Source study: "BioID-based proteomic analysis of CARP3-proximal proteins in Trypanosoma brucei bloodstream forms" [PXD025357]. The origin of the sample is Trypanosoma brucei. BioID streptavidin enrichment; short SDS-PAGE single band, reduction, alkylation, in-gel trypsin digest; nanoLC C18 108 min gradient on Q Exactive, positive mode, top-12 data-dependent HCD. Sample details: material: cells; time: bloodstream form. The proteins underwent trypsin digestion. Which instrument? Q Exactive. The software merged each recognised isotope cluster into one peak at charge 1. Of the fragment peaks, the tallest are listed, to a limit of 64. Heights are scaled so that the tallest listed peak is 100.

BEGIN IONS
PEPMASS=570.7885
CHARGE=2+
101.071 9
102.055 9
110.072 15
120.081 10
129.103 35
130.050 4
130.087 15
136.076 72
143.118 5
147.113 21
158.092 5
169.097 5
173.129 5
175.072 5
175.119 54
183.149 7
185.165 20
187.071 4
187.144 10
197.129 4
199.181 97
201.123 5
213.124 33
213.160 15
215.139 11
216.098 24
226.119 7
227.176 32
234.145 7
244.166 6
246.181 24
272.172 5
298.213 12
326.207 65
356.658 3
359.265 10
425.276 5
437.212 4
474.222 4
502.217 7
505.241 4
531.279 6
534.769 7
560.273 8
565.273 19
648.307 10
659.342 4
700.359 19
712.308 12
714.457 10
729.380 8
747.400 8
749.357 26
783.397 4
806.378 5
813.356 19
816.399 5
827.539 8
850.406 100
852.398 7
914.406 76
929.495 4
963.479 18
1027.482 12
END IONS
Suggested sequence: ILTTM[Oxidation]QFDR
Confidence in the match: 0.99
Mods: oxidation on M5
Formula: C49H81N13O16S
Share of listed intensity explained: 45%
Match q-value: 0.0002
Source protein: Orotidine 5'-phosphate decarboxylase (Tb05.6E7.750, Q57U85)
Position in protein: 312-320
Organism: Trypanosoma brucei
Assigned peaks: Imm-Q (101.07) | Imm-F (120.08) | y1-NH3 (158.09) | y1 (175.12) | a2 (199.18) | b2 (227.18) | y5^2 (356.66) | y3 (437.21) | y8-H2O^2 (505.24) | y4 (565.27) | y5-CH4SO (648.31) | y5 (712.31) | y6-CH4SO (749.36) | y6 (813.36) | y7-CH4SO (850.41) | y7 (914.41) | y8 (1027.48)